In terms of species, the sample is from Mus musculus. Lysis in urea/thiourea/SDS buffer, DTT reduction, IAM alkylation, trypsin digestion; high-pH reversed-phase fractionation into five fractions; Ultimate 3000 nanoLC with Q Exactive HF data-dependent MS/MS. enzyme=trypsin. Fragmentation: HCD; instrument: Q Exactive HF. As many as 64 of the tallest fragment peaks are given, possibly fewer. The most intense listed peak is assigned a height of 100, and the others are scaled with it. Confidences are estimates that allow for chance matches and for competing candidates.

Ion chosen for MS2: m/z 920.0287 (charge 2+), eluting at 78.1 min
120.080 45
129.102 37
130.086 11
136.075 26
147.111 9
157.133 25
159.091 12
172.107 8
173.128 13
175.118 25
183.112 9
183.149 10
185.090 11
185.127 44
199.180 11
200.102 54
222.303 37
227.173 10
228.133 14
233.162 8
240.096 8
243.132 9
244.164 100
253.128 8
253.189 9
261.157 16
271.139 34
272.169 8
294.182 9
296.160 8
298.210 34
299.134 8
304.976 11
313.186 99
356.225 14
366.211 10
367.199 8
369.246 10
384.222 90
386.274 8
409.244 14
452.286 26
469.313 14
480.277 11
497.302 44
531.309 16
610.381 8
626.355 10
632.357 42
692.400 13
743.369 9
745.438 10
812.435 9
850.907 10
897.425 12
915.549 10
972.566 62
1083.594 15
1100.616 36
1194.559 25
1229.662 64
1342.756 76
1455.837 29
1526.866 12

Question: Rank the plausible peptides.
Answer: LAQALLEQGGLLTSSLPK
Confidence: 99%
Alternative assignments: -

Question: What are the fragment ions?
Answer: 129.102 [y1-H2O], 130.086 [y1-NH3], 147.111 [y1], 157.133 [a2], 172.107 [internal-AQ-CO], 185.127 [b2], 199.180 [internal-LL-CO], 200.102 [internal-AQ], 227.173 [internal-LL], 228.133 [internal-GGL], 243.132 [internal-LE], 244.164 [y2], 271.139 [internal-AQA], 296.160 [b3-NH3], 298.210 [internal-ALL], 313.186 [b3], 356.225 [a4], 366.211 [b4-H2O], 367.199 [b4-NH3], 384.222 [b4], 469.313 [a5], 480.277 [b5-NH3], 497.302 [b5], 531.309 [y5], 610.381 [b6], 632.357 [y6], 745.438 [y7], 915.549 [y9], 972.566 [y10], 1083.594 [y11-NH3], 1100.616 [y11], 1229.662 [y12], 1342.756 [y13], 1455.837 [y14], 1526.866 [y15]

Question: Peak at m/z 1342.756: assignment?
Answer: The m/z 1342.756 peak is y13, meaning the last 13 residues (LEQGGLLTSSLPK), charge 1+.

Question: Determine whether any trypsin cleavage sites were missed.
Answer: None present.